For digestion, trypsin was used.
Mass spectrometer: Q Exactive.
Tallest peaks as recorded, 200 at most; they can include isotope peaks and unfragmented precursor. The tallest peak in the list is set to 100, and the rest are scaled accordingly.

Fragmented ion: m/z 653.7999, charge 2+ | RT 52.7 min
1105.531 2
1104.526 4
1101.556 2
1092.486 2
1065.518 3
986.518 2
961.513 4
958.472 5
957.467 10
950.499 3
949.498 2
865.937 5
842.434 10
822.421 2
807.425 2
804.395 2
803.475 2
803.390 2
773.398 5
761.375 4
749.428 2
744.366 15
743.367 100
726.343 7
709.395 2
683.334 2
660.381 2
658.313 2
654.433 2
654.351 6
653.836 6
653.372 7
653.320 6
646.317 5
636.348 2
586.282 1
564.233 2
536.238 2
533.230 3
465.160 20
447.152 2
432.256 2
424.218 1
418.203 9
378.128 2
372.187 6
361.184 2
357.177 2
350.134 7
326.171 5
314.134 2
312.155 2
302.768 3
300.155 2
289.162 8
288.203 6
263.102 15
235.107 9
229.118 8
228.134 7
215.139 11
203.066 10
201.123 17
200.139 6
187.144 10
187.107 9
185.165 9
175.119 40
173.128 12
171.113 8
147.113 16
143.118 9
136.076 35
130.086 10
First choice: SDFN[+0.9840]VPLDENR
Conf.: 99%
Formula: C55H83N15O22 | Precursor mass error: +1.2 ppm | Share of listed intensity explained: 57%
Assigned peaks:
m/z 175.119: y1
m/z 201.123: internal LD-CO
m/z 203.066: b2
m/z 229.118: internal LD
m/z 235.107: internal DF-CO
m/z 263.102: internal DF
m/z 289.162: y2
m/z 312.155: internal N[+0.9840]VP
m/z 326.171: internal PLD
m/z 350.134: b3
m/z 372.187: y6++
m/z 378.128: internal DFN[+0.9840]
m/z 418.203: y3
m/z 447.152: b4-H2O
m/z 465.160: b4
m/z 533.230: y4
m/z 564.233: b5
m/z 646.317: y5
m/z 726.343: y6-NH3
m/z 743.367: y6
m/z 744.366: y6 isotope
m/z 842.434: y7
m/z 957.467: y8
m/z 958.472: y8 isotope
m/z 1104.526: y9
m/z 1105.531: y9 isotope